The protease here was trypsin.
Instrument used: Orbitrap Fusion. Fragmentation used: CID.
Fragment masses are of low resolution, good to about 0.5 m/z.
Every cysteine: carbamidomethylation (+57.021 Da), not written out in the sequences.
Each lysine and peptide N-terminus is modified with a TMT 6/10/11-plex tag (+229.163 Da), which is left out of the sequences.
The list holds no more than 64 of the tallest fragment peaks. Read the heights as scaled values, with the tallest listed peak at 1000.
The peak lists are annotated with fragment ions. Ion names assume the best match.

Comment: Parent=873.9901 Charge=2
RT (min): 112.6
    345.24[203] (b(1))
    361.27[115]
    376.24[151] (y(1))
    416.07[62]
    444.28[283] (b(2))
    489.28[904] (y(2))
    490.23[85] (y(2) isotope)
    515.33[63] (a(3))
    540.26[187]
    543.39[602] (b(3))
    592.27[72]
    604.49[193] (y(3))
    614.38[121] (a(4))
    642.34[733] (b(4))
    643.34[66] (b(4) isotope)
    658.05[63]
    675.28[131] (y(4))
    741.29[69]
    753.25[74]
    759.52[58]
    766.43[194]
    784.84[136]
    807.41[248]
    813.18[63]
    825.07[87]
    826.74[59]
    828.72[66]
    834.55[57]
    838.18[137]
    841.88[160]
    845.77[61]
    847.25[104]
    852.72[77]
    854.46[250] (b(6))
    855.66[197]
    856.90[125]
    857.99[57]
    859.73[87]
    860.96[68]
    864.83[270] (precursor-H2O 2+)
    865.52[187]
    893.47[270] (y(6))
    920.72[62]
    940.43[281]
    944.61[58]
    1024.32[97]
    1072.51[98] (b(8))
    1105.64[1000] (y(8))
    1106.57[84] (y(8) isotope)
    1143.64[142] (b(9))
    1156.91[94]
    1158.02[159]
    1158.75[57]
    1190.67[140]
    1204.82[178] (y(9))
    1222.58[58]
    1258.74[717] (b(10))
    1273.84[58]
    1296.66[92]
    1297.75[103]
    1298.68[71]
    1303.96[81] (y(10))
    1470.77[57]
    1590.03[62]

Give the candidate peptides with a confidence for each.
DVVVPDSMADLK, probability 99%

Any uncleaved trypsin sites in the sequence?
None present.

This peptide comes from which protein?
60S ribosomal protein RL27 (PAPYR_1098, A0ABQ8UVH3), residues 92 to 103.

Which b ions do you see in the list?
b1, b2, b3, b4, b6, b8, b9 and b10.